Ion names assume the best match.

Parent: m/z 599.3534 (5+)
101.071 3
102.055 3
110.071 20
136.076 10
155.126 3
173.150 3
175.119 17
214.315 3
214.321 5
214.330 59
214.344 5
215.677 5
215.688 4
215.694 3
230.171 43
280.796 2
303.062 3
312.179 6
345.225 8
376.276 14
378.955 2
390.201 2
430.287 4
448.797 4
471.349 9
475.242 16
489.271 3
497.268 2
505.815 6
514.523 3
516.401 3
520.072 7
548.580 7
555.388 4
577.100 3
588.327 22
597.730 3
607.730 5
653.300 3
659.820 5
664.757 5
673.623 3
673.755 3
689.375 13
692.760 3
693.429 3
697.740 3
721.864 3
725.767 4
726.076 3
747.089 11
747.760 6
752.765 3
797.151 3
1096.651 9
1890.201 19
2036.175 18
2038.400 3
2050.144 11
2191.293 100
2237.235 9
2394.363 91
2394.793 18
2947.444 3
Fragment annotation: 175.119 y1, 312.179 y2, 475.242 y3, 588.327 y4, 689.375 y5, 1890.201 b9, 673.755 b10³⁺, 692.760 b11³⁺, 2191.293 b12, 102.055 imm E, 110.071 imm H, 136.076 imm Y, 230.171 whole tag
Best match: (+229.16)-K(+229.16)K(+229.16)PK(+229.16)AEGYAEGDLTLYHR [0.99]
PTMs: a TMT 6/10/11-plex tag on the N-terminus, a TMT 6/10/11-plex tag on K1, a TMT 6/10/11-plex tag on K2 and a TMT 6/10/11-plex tag on K4 | Formula: C125[13C]16H226N30[15N]4O36 | Monoisotopic mass: 2991.7317 Da | Precursor mass error: -0.4 ppm | Explained intensity: 41% | Bond coverage: 9 of 17 | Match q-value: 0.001 | From protein: pre-rRNA 2'-O-ribose RNA methyltransferase FTSJ3 (FTSJ3, Q8IY81) | Protein positions: 234-251 | Taxon: Homo sapiens | Precursor neutral mass: 2991.731 Da

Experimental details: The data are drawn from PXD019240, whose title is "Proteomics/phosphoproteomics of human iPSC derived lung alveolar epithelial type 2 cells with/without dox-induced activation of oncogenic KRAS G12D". Origin (species): Homo sapiens. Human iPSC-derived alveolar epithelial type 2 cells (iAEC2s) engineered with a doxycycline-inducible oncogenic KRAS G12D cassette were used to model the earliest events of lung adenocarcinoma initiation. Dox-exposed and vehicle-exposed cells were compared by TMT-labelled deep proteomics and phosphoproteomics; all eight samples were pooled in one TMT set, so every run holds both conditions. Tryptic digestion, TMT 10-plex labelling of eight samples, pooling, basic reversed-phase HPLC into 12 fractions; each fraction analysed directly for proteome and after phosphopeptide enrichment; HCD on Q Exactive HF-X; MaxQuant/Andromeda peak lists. Conditions of this sample: strain: iPSC line with NKX2-1 GFP and SFTPC tdTomato reporters; material: iPSC-derived alveolar epithelial type 2 cells; genotype: doxycycline-inducible KRAS G12D in AAVS1; extract: whole proteome; tmt mix: doxycycline vs vehicle. The digestion used trypsin. Instrument of acquisition: Q Exactive HF-X. Processing: isotope clusters collapsed and converted to charge 1; other peaks left as measured.